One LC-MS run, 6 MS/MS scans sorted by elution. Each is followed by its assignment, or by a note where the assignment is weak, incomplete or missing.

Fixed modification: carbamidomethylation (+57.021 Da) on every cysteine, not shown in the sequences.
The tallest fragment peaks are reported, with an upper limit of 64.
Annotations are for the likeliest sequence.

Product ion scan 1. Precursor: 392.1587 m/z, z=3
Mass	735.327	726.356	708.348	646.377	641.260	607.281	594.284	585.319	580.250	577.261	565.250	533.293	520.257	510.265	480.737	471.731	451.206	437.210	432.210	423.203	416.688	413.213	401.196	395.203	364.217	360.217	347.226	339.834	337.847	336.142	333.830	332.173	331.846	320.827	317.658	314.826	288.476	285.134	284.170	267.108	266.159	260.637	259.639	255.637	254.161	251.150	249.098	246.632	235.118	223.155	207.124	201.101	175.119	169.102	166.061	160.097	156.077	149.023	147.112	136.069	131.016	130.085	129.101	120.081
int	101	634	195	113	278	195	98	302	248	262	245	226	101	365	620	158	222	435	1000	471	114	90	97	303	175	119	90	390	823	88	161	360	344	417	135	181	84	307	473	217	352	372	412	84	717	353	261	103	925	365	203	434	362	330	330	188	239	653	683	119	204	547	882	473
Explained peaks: 129.101 = y1-H2O, 130.085 = y1-NH3, 147.112 = y1, 201.101 = b3^2, 254.161 = b2, 401.196 = b3
Assignment: RPM(+15.99)S(+79.97)SPEM(+15.99)K [70%]; alternatively RPM(+15.99)SS(+79.97)PEM(+15.99)K [20%]
These differ only in where the modification sits.
Likely interfering peptide: HLADLSK [z=2] - 251.150 = b2, 347.226 = y3, 437.210 = b4, 533.293 = y5, 646.377 = y6

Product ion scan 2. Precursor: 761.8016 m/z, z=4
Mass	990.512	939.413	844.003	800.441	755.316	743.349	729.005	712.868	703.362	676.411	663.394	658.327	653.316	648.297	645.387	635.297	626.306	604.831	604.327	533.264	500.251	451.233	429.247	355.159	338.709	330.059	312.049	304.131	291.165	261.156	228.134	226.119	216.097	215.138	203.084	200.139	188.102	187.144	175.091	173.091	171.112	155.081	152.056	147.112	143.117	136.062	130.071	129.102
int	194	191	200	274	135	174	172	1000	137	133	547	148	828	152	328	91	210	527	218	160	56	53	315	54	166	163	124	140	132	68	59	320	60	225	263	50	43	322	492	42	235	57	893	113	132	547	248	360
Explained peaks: 129.102 = y1-H2O, 147.112 = y1, 175.091 = a2, 203.084 = b2, 291.165 = y3, 304.131 = b3, 500.251 = b5-H2O, 533.264 = y5, 648.297 = y6
Assignment: MATLTSGGEKPNKDLES(+79.97)CS(+79.97)DDDNQGSK [40%]; alternatively MATLTS(+79.97)GGEKPNKDLES(+79.97)CSDDDNQGSK [10%]; alternatively MATLT(+79.97)SGGEKPNKDLES(+79.97)CSDDDNQGSK [10%]; alternatively MATLTS(+79.97)GGEKPNKDLESCS(+79.97)DDDNQGSK [10%]; alternatively anything else [30%]
These differ only in where the modification sits.

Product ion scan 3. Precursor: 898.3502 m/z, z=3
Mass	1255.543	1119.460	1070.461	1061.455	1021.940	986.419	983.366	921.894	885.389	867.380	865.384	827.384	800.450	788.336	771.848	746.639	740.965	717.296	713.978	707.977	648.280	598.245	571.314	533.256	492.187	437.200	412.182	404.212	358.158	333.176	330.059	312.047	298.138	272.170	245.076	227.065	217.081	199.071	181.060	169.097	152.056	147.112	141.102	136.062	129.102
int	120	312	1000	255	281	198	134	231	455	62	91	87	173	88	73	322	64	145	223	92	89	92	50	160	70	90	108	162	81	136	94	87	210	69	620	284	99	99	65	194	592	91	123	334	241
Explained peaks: 129.102 = y1-H2O, 147.112 = y1, 217.081 = a2, 227.065 = b2-H2O, 245.076 = b2, 298.138 = PAE internal, 333.176 = y3, 358.158 = b3, 404.212 = y4, 412.182 = PAEN internal, 437.200 = b4-H2O, 492.187 = y9^2, 533.256 = y5, 598.245 = PAENGE internal, 648.280 = y6, 717.296 = y7-H3PO4, 788.336 = y8-H3PO4, 885.389 = y9-H3PO4, 983.366 = y9, 1119.460 = y21-H3PO4^2
Assignment: EDLPAENGETKTEES(+79.97)PAS(+79.97)DEAGEK [65%]; alternatively EDLPAENGETKT(+79.97)EESPAS(+79.97)DEAGEK [10%]; alternatively EDLPAENGET(+79.97)KTEESPAS(+79.97)DEAGEK [10%]
These differ only in where the modification sits.

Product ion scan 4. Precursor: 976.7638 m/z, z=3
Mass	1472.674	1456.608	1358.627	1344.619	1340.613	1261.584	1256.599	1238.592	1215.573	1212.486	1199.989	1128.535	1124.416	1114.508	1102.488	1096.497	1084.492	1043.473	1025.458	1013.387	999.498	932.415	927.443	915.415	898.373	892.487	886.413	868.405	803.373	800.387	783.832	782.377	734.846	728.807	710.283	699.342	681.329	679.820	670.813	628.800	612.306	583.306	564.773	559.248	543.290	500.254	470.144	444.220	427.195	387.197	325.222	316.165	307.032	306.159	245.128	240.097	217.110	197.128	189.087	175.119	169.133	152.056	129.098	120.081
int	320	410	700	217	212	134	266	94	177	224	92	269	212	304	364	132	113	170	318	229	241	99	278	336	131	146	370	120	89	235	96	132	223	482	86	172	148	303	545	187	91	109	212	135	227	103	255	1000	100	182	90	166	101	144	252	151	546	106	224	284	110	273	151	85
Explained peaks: 120.081 = imm. F, 169.133 = PV-CO internal, 175.119 = y1, 189.087 = a2, 197.128 = PV internal, 245.128 = PF internal, 316.165 = PFA internal, 325.222 = PVK internal, 387.197 = y3, 427.195 = y4-NH3, 444.220 = y4, 543.290 = y5, 559.248 = PFAQD internal, 583.306 = PVKEE internal, 612.306 = y6-H3PO4, 679.820 = y13-H3PO4^2, 699.342 = y7-H3PO4, 710.283 = y6, 728.807 = y13^2, 783.832 = y14-H2O^2, 800.387 = y8-H3PO4, 868.405 = b8-H2O, 886.413 = b8, 898.373 = y8, 915.415 = y9-H3PO4, 1013.387 = y9, 1043.473 = y10-H3PO4, 1102.488 = b10, 1114.508 = y11-H3PO4, 1124.416 = y10-NH3, 1212.486 = y11, 1215.573 = b11, 1261.584 = y12-H3PO4, 1344.619 = b12, 1358.627 = y13-H3PO4, 1456.608 = y13, 1472.674 = b13
Assignment: SEPVKEESSELEQPFAQDTSS(+79.97)VGPDR [95%]
PTMs: phosphorylation on S21
Calculated monoisotopic mass: 2927.2710 Da

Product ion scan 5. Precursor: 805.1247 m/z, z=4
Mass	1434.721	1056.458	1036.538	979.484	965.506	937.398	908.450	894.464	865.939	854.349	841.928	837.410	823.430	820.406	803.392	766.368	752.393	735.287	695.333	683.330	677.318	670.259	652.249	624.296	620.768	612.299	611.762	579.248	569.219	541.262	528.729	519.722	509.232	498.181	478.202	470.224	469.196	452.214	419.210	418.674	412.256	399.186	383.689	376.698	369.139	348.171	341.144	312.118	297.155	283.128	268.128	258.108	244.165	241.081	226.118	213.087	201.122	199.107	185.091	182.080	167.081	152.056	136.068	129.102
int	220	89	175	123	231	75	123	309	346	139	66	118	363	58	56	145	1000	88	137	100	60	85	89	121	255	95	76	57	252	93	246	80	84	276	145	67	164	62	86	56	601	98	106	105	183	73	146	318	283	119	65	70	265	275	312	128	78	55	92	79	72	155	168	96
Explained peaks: 129.102 = y1-H2O, 185.091 = DP-CO internal, 199.107 = PT internal, 213.087 = DP internal, 226.118 = PQ internal, 241.081 = b2-H3PO4, 244.165 = y2, 258.108 = EAG internal, 297.155 = PQA internal, 312.118 = b3-H3PO4, 341.144 = PQD internal, 369.139 = b4-H3PO4, 376.698 = y7^2, 399.186 = APTE internal, 412.256 = y4, 470.224 = PTEAA internal, 498.181 = b5-H3PO4, 509.232 = PQDPA internal, 541.262 = PTEAAA internal, 569.219 = b6-H3PO4, 624.296 = PQAPTE internal, 752.393 = y7, 823.430 = y8, 865.939 = y18^2, 894.464 = y9, 965.506 = y10, 1036.538 = y11, 1434.721 = y15
Assignment: (+42.01)-S(+79.97)EAGEATTTTTTTLPQAPTEAAAAAPQDPAPK [90%]
PTMs: acetylation on the N-terminus and phosphorylation on S1
Calculated monoisotopic mass: 3216.4711 Da

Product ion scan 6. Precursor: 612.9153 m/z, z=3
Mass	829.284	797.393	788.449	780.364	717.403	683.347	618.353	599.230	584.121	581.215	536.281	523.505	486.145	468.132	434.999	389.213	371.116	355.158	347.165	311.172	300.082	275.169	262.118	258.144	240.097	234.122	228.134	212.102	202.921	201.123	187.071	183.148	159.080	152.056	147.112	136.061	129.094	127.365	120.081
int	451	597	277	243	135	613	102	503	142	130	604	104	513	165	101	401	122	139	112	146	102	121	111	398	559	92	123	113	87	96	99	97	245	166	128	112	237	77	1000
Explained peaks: 120.081 = imm. F, 147.112 = y1, 187.071 = b2, 228.134 = LN internal, 234.122 = NF-CO internal, 258.144 = y2-NH3, 262.118 = NF internal, 275.169 = y2, 371.116 = b4-H3PO4, 389.213 = y3, 486.145 = b5-H3PO4, 536.281 = y4, 584.121 = b5, 599.230 = b6-H3PO4, 683.347 = y5, 780.364 = y6-NH3, 797.393 = y6, 829.284 = b8-H3PO4
Assignment: DAS(+79.97)DDLDDLNFFNQK [99%]
PTMs: phosphorylation on S3
Calculated monoisotopic mass: 1835.7251 Da

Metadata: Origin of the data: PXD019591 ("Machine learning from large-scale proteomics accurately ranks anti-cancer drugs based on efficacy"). The sample originates from Homo sapiens. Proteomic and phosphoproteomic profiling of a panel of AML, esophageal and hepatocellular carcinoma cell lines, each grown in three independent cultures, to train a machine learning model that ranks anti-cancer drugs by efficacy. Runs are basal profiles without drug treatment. Experimental condition: material: cancer cell line. Proteins were proteolysed with trypsin. The mass spectrometer was Q Exactive Plus.